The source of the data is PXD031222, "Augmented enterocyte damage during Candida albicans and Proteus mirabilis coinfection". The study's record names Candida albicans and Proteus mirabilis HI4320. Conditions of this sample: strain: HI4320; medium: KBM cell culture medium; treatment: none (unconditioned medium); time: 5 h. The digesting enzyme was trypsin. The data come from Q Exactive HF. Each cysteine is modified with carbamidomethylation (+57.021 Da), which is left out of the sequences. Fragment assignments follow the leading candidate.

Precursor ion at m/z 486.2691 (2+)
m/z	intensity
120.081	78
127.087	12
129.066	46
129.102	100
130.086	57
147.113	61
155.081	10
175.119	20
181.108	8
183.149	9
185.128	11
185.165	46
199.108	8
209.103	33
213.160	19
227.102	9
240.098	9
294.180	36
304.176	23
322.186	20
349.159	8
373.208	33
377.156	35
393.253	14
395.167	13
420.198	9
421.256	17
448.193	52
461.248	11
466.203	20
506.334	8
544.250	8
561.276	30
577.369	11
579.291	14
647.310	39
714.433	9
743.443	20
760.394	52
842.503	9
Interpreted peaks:
120.081  imm F
129.102  y1-H2O
130.086  y1-NH3
147.113  y1
181.108  HA-CO internal
185.128  AL internal
185.165  LV-CO internal
209.103  HA internal
213.160  LV internal
240.098  b2-H2O
294.180  y2
322.186  HAL internal
377.156  b3-H2O
393.253  y3
395.167  b3
421.256  HALV internal
448.193  b4-H2O
466.203  b4
506.334  y4
561.276  b5-H2O
577.369  y5
579.291  b5
714.433  y6
842.503  y7
Leading candidate: EQHALVFK
Posterior probability: 99%
Mods: none
Formula: C45H70N12O12
Error: +0.0 ppm
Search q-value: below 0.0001
Protein match: Exoribonuclease 2 (rnb, B4EW02)
Protein positions: 356-363
Stretches of unproven order: none